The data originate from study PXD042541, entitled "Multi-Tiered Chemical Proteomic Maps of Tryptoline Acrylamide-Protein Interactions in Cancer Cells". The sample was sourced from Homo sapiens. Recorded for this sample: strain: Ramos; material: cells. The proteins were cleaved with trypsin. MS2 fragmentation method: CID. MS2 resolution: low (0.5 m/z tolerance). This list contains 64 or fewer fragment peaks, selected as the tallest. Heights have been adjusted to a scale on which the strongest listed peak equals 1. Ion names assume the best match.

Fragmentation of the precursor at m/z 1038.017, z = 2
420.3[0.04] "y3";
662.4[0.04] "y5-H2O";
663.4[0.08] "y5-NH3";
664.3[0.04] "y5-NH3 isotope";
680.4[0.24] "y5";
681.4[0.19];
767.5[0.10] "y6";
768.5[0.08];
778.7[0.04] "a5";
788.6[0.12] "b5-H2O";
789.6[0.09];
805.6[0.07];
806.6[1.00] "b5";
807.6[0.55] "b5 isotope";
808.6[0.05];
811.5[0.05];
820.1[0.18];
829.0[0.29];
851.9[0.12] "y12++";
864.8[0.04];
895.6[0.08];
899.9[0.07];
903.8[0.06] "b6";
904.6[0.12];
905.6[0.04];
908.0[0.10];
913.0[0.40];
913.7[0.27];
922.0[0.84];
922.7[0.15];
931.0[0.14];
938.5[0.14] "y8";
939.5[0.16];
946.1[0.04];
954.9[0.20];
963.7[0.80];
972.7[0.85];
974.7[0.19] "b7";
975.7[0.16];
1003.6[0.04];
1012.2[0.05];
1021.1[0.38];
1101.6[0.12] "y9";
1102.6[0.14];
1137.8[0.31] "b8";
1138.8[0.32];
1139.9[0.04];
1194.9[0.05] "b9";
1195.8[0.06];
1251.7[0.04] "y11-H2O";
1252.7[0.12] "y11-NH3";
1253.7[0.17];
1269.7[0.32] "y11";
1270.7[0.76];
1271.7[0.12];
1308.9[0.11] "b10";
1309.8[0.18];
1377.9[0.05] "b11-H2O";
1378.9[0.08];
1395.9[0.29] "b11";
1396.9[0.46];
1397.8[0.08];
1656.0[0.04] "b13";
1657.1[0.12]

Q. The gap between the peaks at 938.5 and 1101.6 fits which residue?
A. The peaks are 163.1 apart, matching tyrosine (Y) with residue mass 163.1.

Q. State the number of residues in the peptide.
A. It has 16 residues.

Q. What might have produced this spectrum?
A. SQASK[TMTpro]PAYGNSPYWTN
Estimated confidence: confident, 99%

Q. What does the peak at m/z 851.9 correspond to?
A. m/z 851.9 is y12++: the last 12 residues (KPAYGNSPYWTN), charge 2+.

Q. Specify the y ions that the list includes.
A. y3, y5, y6, y8, y9, y11 and y12.

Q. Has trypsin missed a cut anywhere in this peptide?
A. There are none.

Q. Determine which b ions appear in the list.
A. b5, b6, b7, b8, b9, b10, b11 and b13.